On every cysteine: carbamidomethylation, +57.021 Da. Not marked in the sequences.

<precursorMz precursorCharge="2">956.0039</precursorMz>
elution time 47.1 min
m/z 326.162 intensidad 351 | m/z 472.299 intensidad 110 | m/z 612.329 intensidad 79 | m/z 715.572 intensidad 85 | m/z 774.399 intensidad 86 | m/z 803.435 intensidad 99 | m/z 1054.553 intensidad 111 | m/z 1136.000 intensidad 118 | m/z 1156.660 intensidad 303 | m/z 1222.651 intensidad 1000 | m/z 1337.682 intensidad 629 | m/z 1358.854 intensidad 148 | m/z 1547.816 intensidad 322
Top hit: SYLPIDPATNAFFDLVK
Confidence: probable
Modifications: none
Calculated monoisotopic mass: 1909.9826 Da
Explained intensity: 62%
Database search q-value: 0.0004
Measured neutral mass: 1909.993 Da
Order taken from the database: S1-L3, P4-I5, P7-A8, T9-K17
Matched peaks: y14++ at 774.40; y9 at 1054.55; y11 at 1222.65; y12 at 1337.68; y14 at 1547.82

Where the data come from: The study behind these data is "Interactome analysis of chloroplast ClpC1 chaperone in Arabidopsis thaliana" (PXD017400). Origin (species): Arabidopsis thaliana. Recorded for this sample: material: rosette leaf, StrepTactin affinity eluate. Digestion of the proteins employed trypsin. Acquired on Q Exactive.